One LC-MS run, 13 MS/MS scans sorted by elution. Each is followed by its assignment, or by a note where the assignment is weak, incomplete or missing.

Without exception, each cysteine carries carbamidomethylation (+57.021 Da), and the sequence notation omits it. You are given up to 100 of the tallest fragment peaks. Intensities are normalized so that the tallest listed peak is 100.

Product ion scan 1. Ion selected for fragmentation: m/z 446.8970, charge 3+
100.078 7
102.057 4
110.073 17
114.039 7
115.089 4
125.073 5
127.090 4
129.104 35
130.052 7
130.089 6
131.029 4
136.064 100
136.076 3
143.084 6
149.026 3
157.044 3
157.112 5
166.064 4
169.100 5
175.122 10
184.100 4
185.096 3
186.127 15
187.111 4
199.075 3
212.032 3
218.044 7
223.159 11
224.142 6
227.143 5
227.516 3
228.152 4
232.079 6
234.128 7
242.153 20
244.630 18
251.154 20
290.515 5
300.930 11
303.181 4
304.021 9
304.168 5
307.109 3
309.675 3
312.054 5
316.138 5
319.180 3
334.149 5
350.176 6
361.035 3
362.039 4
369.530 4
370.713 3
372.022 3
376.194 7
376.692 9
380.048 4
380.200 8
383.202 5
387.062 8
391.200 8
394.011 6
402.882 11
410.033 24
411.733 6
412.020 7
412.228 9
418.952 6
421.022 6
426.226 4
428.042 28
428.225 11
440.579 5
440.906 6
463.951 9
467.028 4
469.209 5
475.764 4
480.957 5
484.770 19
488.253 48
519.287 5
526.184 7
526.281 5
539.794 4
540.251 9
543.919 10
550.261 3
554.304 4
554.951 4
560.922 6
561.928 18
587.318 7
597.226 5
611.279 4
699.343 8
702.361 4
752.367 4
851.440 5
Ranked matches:
1. HIQ[Deamidated]KEDVPSER (confident, 98%)
Precursor error: +8.7 ppm | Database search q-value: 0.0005 | Protein: Alpha-S1-casein (CSN1S1, P02662) | Protein positions: 95-105
Ion assignments:
y1: 175.122
y2: 304.168
y3: 391.200
y4: 488.253
y4²⁺: 244.630
y5: 587.318
b2: 251.154
b3: 380.200
b6: 752.367
b6²⁺: 376.692
b7: 851.440
b7²⁺: 426.226
y1-H2O: 157.112
a2: 223.159
E immonium: 102.057
H immonium: 110.073

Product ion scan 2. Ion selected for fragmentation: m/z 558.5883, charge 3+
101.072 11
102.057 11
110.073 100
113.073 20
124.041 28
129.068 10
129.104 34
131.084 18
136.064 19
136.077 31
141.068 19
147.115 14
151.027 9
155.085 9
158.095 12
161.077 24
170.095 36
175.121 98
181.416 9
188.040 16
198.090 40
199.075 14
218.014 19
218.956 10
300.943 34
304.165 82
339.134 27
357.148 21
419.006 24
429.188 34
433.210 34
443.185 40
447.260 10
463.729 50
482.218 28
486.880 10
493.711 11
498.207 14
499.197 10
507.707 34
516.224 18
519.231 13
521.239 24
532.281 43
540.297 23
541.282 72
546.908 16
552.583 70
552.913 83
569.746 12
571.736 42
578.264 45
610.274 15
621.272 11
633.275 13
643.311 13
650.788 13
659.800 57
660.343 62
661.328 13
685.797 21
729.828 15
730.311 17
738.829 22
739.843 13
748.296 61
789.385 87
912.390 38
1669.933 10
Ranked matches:
1. QSGT[Dehydrated]YNDHEQVEER (leaning, 80%)
2. QS[Dehydrated]GTYNDHEQVEER (doubtful, 5%)
Too few site-determining ions to place the modification firmly.
Protein: Large ribosomal subunit assembly factor BipA (typA, A0A1D2L7H3) | Protein positions: 30-43
Ion assignments (best match):
y1: 175.121
y2: 304.165
y3: 433.210
y4: 532.281
y5: 660.343
y6: 789.385
y7²⁺: 463.729
y8²⁺: 521.239
y9²⁺: 578.264
y10²⁺: 659.800
y12²⁺: 729.828
b5: 519.231
b6: 633.275
b7: 748.296
b8²⁺: 443.185
b9²⁺: 507.707
b10²⁺: 571.736
b11²⁺: 621.272
b12²⁺: 685.797
y1-NH3: 158.095
y5-NH3: 643.311
y9-NH3²⁺: 569.746
y10-H2O²⁺: 650.788
b2-H2O: 198.090
b2-NH3: 199.075
b4-NH3: 339.134
b9-NH3²⁺: 499.197
a1: 101.072
precursor-H2O³⁺: 552.583
precursor-NH3³⁺: 552.913
int. GT[Dehydrated]-CO: 113.073
int. GT[Dehydrated]: 141.068
E immonium: 102.057
H immonium: 110.073
Y immonium: 136.077

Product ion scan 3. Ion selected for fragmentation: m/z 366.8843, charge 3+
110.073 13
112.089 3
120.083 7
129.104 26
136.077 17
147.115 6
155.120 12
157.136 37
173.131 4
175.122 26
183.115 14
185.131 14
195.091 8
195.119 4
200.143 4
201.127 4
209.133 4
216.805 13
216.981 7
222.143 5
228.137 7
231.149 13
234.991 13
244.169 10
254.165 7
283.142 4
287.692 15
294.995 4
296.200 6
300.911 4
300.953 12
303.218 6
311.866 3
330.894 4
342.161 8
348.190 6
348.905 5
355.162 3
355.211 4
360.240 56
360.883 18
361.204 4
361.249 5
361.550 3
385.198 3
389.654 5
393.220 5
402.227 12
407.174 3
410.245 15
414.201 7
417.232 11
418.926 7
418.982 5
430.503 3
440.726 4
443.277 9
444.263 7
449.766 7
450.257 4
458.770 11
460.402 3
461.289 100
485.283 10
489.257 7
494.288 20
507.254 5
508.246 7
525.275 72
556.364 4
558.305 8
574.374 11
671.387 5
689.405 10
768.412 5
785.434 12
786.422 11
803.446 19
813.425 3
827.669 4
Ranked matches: no reliable match

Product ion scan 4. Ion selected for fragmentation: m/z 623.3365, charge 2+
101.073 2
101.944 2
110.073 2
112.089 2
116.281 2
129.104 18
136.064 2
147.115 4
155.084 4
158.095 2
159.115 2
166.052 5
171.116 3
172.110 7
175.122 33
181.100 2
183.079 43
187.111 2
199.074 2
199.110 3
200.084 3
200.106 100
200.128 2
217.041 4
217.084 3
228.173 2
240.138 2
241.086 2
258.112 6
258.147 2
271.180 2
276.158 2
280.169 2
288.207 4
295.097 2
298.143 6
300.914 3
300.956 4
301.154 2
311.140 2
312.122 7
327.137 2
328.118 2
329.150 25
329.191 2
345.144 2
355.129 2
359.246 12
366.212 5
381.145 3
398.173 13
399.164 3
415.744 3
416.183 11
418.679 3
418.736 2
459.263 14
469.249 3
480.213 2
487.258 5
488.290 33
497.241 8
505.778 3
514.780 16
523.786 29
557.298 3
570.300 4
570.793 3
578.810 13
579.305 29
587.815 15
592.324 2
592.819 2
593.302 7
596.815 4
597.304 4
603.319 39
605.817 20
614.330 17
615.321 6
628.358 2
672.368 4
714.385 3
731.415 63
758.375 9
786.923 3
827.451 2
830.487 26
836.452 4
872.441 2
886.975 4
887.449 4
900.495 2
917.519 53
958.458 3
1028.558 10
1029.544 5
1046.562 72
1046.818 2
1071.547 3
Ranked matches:
1. AQESVKDEAIR (confident, 99%)
Precursor error: +17.9 ppm | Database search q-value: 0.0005 | Protein: Small ribosomal subunit protein uS2 (rpsB, A0A1D2K665) | Protein positions: 76-86
Ion assignments:
y1: 175.122
y2: 288.207
y3: 359.246
y4: 488.290
y5: 603.319
y6: 731.415
y6²⁺: 366.212
y7: 830.487
y7²⁺: 415.744
y8: 917.519
y8²⁺: 459.263
y9: 1046.562
y9²⁺: 523.786
y10²⁺: 587.815
b2: 200.106
b3: 329.150
b4: 416.183
b7: 758.375
b9: 958.458
b10: 1071.547
y1-NH3: 158.095
y2-NH3: 271.180
y6-NH3: 714.385
y8-NH3: 900.495
y9-H2O: 1028.558
y9-NH3: 1029.544
y9-H2O²⁺: 514.780
y10-H2O²⁺: 578.810
y10-NH3²⁺: 579.305
b2-NH3: 183.079
b3-H2O: 311.140
b3-NH3: 312.122
b4-H2O: 398.173
b5-H2O: 497.241
a2: 172.110
a3: 301.154
precursor-H2O²⁺: 614.330
int. SV-CO: 159.115
int. SV: 187.111
int. ES-H2O: 199.074
int. ES: 217.084
int. VK: 228.173
int. QE: 258.112
int. QES-H2O: 327.137
int. QES: 345.144
Q immonium: 101.073
R-NH3 immonium: 112.089

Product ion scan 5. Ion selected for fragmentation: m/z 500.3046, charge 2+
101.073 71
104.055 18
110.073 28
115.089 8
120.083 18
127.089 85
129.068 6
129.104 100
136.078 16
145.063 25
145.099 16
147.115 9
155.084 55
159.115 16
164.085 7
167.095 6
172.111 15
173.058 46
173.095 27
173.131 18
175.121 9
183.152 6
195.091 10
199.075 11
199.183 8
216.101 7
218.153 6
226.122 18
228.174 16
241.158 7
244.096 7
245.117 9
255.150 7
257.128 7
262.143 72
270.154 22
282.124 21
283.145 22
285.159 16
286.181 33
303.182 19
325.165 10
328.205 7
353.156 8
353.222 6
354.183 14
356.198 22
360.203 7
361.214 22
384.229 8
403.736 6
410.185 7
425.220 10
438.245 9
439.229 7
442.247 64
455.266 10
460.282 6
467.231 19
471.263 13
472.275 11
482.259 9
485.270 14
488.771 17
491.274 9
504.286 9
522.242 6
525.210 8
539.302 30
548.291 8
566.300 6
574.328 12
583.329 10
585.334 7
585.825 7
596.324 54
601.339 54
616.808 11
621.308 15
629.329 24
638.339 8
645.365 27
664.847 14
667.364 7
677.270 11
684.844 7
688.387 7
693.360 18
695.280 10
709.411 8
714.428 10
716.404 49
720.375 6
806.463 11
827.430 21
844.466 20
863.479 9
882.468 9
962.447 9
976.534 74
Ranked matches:
1. TAIIPN[Deamidated]NKK (doubtful, 20%)
2. TAIIPNN[Deamidated]KK (doubtful, 5%)
Too few site-determining ions to place the modification firmly.
Ion assignments (best match):
y1: 147.115
y4: 504.286
y5: 601.339
y6: 714.428
b2: 173.095
b3: 286.181
y1-H2O: 129.104
b2-H2O: 155.084
a2: 145.099

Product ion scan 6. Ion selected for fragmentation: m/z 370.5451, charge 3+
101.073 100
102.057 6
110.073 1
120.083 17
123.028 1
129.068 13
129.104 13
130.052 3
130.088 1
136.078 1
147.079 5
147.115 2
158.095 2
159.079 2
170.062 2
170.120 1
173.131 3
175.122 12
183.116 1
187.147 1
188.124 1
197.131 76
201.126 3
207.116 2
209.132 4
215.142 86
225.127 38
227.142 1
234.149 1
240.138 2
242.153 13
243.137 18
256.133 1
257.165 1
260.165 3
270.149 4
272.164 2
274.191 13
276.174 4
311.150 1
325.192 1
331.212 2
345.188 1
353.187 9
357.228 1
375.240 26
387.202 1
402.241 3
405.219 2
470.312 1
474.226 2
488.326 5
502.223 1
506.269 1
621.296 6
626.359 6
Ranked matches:
1. FKETDLTVR picked at isotope +1 (confident, 99%)
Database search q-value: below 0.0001 | Protein: histidine kinase (kdpD, A0A1D2KNF9) | Protein positions: 762-770
Ion assignments:
y1: 175.122
y2: 274.191
y3: 375.240
y3²⁺: 188.124
y4: 488.326
b2: 276.174
b3: 405.219
b4: 506.269
b5: 621.296
b5²⁺: 311.150
y1-NH3: 158.095
y2-NH3: 257.165
y3-H2O: 357.228
y4-H2O: 470.312
E immonium: 102.057
F immonium: 120.083

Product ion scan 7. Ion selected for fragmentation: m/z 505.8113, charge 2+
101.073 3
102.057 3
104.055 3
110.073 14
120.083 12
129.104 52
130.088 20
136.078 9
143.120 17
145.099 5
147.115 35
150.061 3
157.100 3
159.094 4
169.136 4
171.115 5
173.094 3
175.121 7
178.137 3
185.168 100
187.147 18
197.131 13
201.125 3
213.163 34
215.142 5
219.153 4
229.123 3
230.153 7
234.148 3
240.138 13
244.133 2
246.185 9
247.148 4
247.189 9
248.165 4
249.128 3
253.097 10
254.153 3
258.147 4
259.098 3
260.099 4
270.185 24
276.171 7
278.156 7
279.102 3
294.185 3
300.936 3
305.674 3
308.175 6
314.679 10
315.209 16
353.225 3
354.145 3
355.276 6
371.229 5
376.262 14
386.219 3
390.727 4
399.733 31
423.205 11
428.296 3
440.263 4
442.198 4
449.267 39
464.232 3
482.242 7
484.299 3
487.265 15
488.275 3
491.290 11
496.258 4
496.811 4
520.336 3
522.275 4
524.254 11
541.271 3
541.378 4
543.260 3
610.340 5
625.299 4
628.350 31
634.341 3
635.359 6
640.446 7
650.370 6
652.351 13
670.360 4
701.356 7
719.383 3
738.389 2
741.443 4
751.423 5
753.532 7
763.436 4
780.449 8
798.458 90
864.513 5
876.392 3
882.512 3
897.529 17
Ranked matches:
1. IVGIHDTKK (confident, 98%)
Precursor error: +15.8 ppm | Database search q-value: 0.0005 | Protein: Elongation factor Tu (tuf, A0A1D2KGU1) | Protein positions: 245-253
Ion assignments:
y1: 147.115
y3: 376.262
y4: 491.290
y5: 628.350
y5²⁺: 314.679
y7: 798.458
y7²⁺: 399.733
y8: 897.529
y8²⁺: 449.267
b2: 213.163
b3: 270.185
b5: 520.336
b6: 635.359
b8: 864.513
y1-H2O: 129.104
y1-NH3: 130.088
y5-H2O: 610.340
y5-H2O²⁺: 305.674
y7-H2O: 780.449
y7-H2O²⁺: 390.727
y8-H2O²⁺: 440.263
a2: 185.168
int. GI-CO: 143.120
int. VG: 157.100
int. GI: 171.115
int. TK: 230.153
int. HD: 253.097
int. GIH: 308.175
int. HDT: 354.145
int. GIHD: 423.205
int. HDTK: 482.242
H immonium: 110.073

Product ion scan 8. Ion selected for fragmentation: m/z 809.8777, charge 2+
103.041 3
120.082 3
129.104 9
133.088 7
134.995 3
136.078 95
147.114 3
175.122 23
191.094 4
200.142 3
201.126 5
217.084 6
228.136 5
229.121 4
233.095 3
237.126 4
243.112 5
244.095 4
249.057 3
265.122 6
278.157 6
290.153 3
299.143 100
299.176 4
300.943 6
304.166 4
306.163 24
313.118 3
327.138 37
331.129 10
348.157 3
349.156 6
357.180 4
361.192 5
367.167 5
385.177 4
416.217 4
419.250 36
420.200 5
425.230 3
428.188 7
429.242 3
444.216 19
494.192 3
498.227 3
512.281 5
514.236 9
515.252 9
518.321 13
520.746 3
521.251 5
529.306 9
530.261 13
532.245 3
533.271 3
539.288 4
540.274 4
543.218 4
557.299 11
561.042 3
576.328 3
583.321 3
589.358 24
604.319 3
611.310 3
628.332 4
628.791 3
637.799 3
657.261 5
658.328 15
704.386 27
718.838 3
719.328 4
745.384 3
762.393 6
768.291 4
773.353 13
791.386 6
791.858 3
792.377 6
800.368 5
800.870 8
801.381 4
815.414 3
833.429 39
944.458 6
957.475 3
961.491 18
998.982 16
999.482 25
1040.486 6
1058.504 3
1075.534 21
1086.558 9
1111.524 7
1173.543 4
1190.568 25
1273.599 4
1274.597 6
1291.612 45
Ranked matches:
1. YYTDNQEDAVIMR picked at isotope +1 (confident, 99%)
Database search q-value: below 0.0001 | Protein: Ribosomal protein S18 alanine N-acetyltransferase (rimI, A0A2X0QX38) | Protein positions: 134-146
Ion assignments:
y1: 175.122
y2: 306.163
y3: 419.250
y4: 518.321
y5: 589.358
y6: 704.386
y7: 833.429
y8: 961.491
y9: 1075.534
y10: 1190.568
y11: 1291.612
b2: 327.138
b3: 428.188
b4: 543.218
b5: 657.261
y7-H2O: 815.414
y8-NH3: 944.458
y9-NH3: 1058.504
y10-NH3: 1173.543
y11-H2O: 1273.599
y11-NH3: 1274.597
y11-NH3²⁺: 637.799
y12-H2O²⁺: 718.838
y12-NH3²⁺: 719.328
b6-NH3: 768.291
a2: 299.143
precursor-H2O²⁺: 800.368
precursor-NH3²⁺: 800.870
int. TD: 217.084
int. YT-CO: 237.126
int. NQ: 243.112
int. YT: 265.122
int. TDN-H2O: 313.118
int. TDN: 331.129
int. YTDN: 494.192
Y immonium: 136.078

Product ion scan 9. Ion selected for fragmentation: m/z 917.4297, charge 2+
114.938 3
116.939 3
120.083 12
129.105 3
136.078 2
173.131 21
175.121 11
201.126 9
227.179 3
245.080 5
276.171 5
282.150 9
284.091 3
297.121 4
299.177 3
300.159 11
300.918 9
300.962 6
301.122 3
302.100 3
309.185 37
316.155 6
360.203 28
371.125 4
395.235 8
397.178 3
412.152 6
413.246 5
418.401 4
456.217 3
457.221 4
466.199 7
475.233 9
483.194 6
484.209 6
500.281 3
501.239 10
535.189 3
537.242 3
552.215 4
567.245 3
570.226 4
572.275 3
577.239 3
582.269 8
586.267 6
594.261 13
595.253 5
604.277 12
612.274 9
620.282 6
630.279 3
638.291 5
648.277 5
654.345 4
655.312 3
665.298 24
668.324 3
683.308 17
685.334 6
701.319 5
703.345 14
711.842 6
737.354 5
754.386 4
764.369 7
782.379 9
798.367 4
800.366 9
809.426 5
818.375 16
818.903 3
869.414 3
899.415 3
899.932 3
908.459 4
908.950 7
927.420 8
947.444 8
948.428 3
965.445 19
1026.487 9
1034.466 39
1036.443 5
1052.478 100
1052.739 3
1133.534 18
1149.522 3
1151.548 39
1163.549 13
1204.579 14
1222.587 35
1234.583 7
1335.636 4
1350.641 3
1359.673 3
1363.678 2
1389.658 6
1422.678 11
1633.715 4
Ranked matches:
1. SLDE[Dehydrated]GQAVSFDVEDGQR (leaning, 70%)
2. SLD[Dehydrated]EGQAVSFDVEDGQR (doubtful, 5%)
Too few site-determining ions to place the modification firmly.
Ion assignments (best match):
y1: 175.121
y3: 360.203
y4: 475.233
y5: 604.277
y6: 703.345
y7: 818.375
y8: 965.445
y9: 1052.478
y10: 1151.548
y11: 1222.587
y12: 1350.641
b2: 201.126
b3: 316.155
b5: 484.209
b6: 612.274
b7: 683.308
b8: 782.379
b9: 869.414
y4-H2O: 457.221
y5-H2O: 586.267
y6-H2O: 685.334
y7-H2O: 800.366
y9-H2O: 1034.466
y10-H2O: 1133.534
y11-H2O: 1204.579
y13-H2O: 1389.658
b5-H2O: 466.199
b6-H2O: 594.261
b7-H2O: 665.298
b8-H2O: 764.369
a2: 173.131
a5: 456.217
a7: 655.312
a8: 754.386
int. ED: 245.080
int. DE[Dehydrated]G: 284.091
int. E[Dehydrated]GQ: 297.121
int. QAV: 299.177
int. EDG: 302.100
int. LDE[Dehydrated]G: 397.178
int. DE[Dehydrated]GQ: 412.152
F immonium: 120.083

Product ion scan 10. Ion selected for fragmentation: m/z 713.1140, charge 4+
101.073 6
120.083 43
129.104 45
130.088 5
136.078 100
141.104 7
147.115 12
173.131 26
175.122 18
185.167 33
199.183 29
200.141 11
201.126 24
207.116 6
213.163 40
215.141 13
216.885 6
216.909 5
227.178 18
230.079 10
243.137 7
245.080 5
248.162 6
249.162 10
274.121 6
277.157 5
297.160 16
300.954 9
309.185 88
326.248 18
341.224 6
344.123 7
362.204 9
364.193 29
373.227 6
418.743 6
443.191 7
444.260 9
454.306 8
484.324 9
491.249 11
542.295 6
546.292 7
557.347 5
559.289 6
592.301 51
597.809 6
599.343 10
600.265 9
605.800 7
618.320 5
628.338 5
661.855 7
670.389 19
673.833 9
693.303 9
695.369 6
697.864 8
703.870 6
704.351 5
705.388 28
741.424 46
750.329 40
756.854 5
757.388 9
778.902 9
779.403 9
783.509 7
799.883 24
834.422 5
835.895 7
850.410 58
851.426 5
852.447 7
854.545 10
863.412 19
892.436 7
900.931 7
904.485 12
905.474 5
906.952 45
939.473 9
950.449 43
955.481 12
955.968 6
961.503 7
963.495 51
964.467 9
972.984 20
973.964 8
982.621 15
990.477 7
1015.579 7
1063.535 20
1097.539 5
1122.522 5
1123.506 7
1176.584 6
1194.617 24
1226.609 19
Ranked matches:
1. KELIDAAYGSDEYAKPASSFLTENTK picked at isotope +1 (confident, 99%)
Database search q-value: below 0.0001
Ion assignments:
y1: 147.115
y2: 248.162
y3: 362.204
y4: 491.249
y5: 592.301
y6: 705.388
y7: 852.447
y8: 939.473
y10: 1097.539
y11: 1194.617
y11²⁺: 597.809
y12²⁺: 661.855
y14²⁺: 778.902
y16²⁺: 900.931
y18²⁺: 972.984
b4: 484.324
b5: 599.343
b6: 670.389
b7: 741.424
b8: 904.485
b9: 961.503
b18²⁺: 955.481
y1-H2O: 129.104
y1-NH3: 130.088
y7-H2O: 834.422
y11-H2O: 1176.584
y16-NH3²⁺: 892.436
y18-NH3²⁺: 964.467
b19-NH3²⁺: 990.477
b20-H2O²⁺: 1063.535
F immonium: 120.083
Y immonium: 136.078
y14²⁺ isotope: 779.403

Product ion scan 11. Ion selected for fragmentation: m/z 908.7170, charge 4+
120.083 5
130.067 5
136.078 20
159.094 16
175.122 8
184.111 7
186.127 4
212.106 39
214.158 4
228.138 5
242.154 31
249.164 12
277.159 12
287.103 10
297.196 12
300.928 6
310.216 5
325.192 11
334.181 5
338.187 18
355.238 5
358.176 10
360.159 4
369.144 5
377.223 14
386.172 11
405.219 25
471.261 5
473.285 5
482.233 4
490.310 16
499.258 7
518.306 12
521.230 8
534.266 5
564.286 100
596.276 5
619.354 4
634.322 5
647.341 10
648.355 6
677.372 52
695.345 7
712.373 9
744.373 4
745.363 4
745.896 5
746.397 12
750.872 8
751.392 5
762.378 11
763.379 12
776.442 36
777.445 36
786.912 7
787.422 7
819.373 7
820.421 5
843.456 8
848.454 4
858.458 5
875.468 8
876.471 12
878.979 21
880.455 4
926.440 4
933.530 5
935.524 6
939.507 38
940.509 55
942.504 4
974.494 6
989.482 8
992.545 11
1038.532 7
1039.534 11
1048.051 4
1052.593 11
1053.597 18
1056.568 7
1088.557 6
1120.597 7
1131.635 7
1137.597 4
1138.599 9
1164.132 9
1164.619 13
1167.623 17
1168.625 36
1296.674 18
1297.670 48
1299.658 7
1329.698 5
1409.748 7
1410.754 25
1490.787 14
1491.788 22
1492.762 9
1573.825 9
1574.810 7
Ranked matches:
1. N[Deamidated]GNVLNVFDGSWSQQNIAIAGDKIVGIGDYHEAK picked at isotope +1 (tentative, 55%)
2. NGN[Deamidated]VLNVFDGSWSQQNIAIAGDKIVGIGDYHEAK picked at isotope +1 (doubtful, 35%)
Ion assignments (best match):
y7: 819.373
y9: 989.482
y10: 1088.557
y14²⁺: 751.392
y15²⁺: 786.912
y16²⁺: 843.456
y17²⁺: 878.979
y18²⁺: 935.524
y19²⁺: 992.545
y20²⁺: 1056.568
y21²⁺: 1120.597
y22²⁺: 1164.132
b3: 287.103
b4: 386.172
b5: 499.258
b7: 712.373
b29²⁺: 1492.762
y20-NH3²⁺: 1048.051
b4-NH3: 369.144
b5-NH3: 482.233
b6-NH3: 596.276
b7-NH3: 695.345
a4: 358.176
a5: 471.261
F immonium: 120.083
Y immonium: 136.078
W immonium: 159.094

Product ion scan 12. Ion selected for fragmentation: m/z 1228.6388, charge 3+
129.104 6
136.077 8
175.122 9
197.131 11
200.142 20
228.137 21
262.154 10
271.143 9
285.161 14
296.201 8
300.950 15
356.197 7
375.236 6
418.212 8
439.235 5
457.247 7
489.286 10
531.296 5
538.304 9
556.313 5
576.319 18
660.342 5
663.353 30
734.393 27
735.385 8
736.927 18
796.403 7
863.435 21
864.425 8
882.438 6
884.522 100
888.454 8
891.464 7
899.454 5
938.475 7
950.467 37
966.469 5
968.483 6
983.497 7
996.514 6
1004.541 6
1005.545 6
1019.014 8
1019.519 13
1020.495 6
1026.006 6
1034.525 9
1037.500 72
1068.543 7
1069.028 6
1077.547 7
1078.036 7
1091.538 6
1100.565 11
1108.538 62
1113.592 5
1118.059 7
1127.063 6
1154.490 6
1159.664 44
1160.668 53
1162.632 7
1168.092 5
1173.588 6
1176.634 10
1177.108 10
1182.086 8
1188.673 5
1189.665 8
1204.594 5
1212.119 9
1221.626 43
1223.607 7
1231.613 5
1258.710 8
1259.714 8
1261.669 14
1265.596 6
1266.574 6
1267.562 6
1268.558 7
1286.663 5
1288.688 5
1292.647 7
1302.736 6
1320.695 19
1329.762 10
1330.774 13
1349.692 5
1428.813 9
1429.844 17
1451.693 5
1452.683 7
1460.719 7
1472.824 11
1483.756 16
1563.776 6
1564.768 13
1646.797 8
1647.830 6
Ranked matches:
1. NLGATVDEVSLPHIEYGVAAYYVLASSEASSNLSR picked at isotope +1 (confident, 99%)
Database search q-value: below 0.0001 | Protein: Glutamyl-tRNA(Gln) amidotransferase subunit A (gatA, A0A1D2L951) | Protein positions: 287-321
Ion assignments:
y1: 175.122
y2: 262.154
y3: 375.236
y4: 489.286
y5: 576.319
y6: 663.353
y7: 734.393
y8: 863.435
y9: 950.467
y10: 1037.500
y11: 1108.538
y12: 1221.626
y13: 1320.695
y14: 1483.756
y15: 1646.797
y24²⁺: 1292.647
b2: 228.137
b3: 285.161
b4: 356.197
b5: 457.247
b6: 556.313
b9: 899.454
b19²⁺: 983.497
b20²⁺: 1019.014
b21²⁺: 1100.565
b22²⁺: 1182.086
b23²⁺: 1231.613
y12-NH3: 1204.594
b5-H2O: 439.235
b6-H2O: 538.304
b9-NH3: 882.438
b10-H2O: 968.483
b22-NH3²⁺: 1173.588
a2: 200.142
Y immonium: 136.077
b20²⁺ isotope: 1019.519

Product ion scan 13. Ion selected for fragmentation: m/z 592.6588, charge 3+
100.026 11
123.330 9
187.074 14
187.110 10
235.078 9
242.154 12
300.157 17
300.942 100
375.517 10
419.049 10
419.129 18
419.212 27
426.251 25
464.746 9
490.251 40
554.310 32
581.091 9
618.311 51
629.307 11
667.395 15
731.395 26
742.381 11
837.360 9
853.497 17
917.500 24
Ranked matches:
1. EGLLSM[Oxidation]LVSVLQAPM[Oxidation]R (tentative, 40%)
Ion assignments:
y3: 419.212
y4: 490.251
y5: 618.311
y6: 731.395
y8: 917.500
b2: 187.074
b3: 300.157
y4-CH4SO: 426.251
y5-CH4SO: 554.310
y6-CH4SO: 667.395
y8-CH4SO: 853.497
b6-H2O: 629.307
int. VS: 187.110
int. SM[Oxidation]: 235.078
int. LQ: 242.154

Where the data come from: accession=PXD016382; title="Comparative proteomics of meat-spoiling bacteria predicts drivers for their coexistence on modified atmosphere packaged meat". Proteins were cut into peptides with trypsin. Which instrument and fragmentation? Q Exactive HF-X and HCD.